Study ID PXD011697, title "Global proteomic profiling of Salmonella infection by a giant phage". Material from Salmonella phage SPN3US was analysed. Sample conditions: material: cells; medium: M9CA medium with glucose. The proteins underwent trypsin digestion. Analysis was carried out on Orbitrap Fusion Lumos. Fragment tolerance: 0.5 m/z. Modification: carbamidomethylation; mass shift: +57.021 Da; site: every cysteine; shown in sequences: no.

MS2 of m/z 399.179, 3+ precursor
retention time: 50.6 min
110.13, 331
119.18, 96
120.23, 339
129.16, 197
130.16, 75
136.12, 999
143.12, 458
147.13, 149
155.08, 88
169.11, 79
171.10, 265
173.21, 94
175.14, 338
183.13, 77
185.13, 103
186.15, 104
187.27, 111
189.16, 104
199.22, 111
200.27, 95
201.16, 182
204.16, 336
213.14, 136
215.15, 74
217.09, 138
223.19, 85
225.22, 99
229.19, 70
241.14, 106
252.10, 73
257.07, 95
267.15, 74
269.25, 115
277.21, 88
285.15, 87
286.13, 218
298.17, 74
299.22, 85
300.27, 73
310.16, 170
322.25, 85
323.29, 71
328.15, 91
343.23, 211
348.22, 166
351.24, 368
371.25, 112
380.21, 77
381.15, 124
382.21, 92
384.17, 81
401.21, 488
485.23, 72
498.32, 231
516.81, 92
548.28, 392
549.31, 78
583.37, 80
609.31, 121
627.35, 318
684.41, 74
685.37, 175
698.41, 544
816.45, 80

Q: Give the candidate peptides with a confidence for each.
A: YSEMHFPER (prob. 99%)

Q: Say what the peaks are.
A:
y(1)	175.14
y(3)	401.21
y(3)++	201.16
y(4)	548.28
y(5)	685.37
y(5)++	343.23
y(5)+++	229.19
y(6)	816.45
y(8)++	516.81
b(3)	380.21
y(2)-H2O	286.13
y(3)-NH3	384.17
immonium H	110.13
immonium F	120.23
immonium Y	136.12
y(4) iso1	549.31

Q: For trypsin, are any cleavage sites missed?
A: No missed cleavages.

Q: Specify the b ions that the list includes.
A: b3.

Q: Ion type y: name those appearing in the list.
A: y1, y3, y4, y5, y6 and y8.